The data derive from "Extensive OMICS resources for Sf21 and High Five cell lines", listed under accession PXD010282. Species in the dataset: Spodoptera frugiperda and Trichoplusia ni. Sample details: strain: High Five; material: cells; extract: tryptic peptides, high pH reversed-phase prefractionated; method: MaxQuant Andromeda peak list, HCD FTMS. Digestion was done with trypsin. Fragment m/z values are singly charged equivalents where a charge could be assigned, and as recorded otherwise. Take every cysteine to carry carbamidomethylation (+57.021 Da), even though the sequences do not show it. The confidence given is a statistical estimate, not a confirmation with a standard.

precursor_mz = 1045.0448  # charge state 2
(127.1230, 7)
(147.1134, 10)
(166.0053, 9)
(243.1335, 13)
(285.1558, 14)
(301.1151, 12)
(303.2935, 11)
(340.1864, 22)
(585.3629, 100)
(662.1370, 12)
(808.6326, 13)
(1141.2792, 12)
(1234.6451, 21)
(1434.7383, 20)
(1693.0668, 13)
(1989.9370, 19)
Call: IENGLQSLGYSGGDIPELVK
Chance of being right: 0.90
Modified residues: none | Theoretical neutral mass: 2088.0739 Da | Precursor mass error: +0.5 ppm | Explained intensity: 69% | Bonds covered: 5 of 19 | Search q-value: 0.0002 | Protein match: Probable hydroxyacid-oxoacid transhydrogenase, mitochondrial (LOC113496320, A0A7E5VSP0) | Measured neutral mass: 2088.075 Da
Peak assignments: 147.1134: y(1), 585.3629: y(5), 1234.6451: y(12), 1434.7383: y(14), 243.1335: b(2), 285.1558: int. NGL, 301.1151: int. ENG, 340.1864: int. IPE